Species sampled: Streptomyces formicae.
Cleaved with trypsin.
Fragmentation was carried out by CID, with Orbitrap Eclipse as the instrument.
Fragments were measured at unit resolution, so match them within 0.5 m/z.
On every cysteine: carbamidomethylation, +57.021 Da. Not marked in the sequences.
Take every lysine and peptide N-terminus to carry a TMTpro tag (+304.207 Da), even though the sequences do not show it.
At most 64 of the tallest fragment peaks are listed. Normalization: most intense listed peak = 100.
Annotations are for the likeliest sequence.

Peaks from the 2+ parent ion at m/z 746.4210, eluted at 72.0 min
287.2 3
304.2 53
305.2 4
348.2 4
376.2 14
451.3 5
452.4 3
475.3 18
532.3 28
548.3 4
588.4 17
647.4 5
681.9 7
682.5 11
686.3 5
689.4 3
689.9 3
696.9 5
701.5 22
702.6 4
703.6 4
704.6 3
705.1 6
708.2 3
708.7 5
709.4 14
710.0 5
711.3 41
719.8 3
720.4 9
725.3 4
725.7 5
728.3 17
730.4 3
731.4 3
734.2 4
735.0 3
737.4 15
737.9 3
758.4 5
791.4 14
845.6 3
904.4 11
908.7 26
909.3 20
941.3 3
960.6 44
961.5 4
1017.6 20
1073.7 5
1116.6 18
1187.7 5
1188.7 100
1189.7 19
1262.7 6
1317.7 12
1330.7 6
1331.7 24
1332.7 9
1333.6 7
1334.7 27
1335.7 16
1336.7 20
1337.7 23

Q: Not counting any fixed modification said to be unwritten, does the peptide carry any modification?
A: No modifications to list.

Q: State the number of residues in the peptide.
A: 11 residues in total.

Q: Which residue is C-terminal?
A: Arginine, written R.

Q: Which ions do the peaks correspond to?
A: 287.2 = y2-NH3 | 304.2 = y2 | 348.2 = a1 | 376.2 = b1 | 475.3 = b2 | 532.3 = y4 | 588.4 = b3 | 647.4 = y5 | 701.5 = b4 | 702.6 = b4 iso1 | 737.4 = p-H2O 2+ | 758.4 = b5 | 791.4 = y7 | 845.6 = b6 | 904.4 = y8 | 960.6 = b7 | 961.5 = b7 iso1 | 1017.6 = y9 | 1073.7 = b8 | 1116.6 = y10 | 1188.7 = b9 | 1189.7 = b9 iso1 | 1317.7 = b10

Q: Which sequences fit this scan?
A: AVLLGSDLDER
Conf.: firm, 99%
Runners-up: none in contention

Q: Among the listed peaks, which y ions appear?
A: y2, y4, y5, y7, y8, y9 and y10.

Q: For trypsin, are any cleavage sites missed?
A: No, none.

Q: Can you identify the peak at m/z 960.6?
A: mz=960.6; ion=b7; description=the first 7 residues (AVLLGSD), charge 1+

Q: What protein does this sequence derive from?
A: Serine/threonine-protein kinase PknG (KY5_2808, A0A291Q8I0), residues 792 to 802.